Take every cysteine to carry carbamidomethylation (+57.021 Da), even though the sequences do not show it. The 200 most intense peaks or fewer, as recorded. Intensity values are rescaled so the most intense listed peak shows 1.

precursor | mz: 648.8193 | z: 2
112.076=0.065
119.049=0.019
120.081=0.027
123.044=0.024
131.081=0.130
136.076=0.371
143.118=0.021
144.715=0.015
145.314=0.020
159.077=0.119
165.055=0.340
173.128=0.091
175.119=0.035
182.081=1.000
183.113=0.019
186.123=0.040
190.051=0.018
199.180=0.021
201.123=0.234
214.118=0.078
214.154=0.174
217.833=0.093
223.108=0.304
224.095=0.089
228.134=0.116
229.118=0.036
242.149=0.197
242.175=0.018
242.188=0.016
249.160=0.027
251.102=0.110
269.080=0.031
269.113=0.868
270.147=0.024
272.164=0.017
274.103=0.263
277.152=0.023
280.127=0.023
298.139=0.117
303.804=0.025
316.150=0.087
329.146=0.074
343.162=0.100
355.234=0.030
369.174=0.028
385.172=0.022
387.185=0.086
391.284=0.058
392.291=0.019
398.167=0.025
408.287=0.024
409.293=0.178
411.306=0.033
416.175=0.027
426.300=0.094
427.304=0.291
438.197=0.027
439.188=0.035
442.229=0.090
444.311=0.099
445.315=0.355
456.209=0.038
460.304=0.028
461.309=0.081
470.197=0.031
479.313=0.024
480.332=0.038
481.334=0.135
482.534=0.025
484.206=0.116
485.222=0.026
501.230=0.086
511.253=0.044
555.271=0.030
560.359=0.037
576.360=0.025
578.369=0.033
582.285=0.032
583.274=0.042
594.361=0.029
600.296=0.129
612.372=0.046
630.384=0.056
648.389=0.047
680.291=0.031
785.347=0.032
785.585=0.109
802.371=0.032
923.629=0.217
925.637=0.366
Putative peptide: SADLNVDSIISY
Est. probability: 0.99
Mods: none
Calculated mass: 1295.6245 Da
Explained intensity: 43%
Cleavages seen: 7 of 11
Organism: Mus musculus
Observed mass: 1295.624 Da
Explained peaks: 182.081 -> y1, 269.113 -> y2, 136.076 -> immonium Y, 274.103 -> b3, 131.081 -> a2, 600.296 -> b6, 159.077 -> b2, 298.139 -> int. DSI-H2O, 484.206 -> b5-NH3, 251.102 -> y2-H2O, 343.162 -> int. DLN, 442.229 -> int. DLNV, 316.150 -> int. DSI, 501.230 -> b5, 387.185 -> b4, 329.146 -> int. NVD, 583.274 -> b6-NH3, 582.285 -> b6-H2O, 369.174 -> b4-H2O, 416.175 -> int. NVDS

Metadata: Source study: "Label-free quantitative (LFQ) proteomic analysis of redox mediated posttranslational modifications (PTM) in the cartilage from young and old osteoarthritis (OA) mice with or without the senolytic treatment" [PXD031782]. The sample comes from Mus musculus. Sample conditions: strain: C57BL/6; material: knee joint cartilage; health: osteoarthritis (anterior cruciate ligament transection). Peptides were generated by digestion with trypsin. Instrument = Q Exactive HF.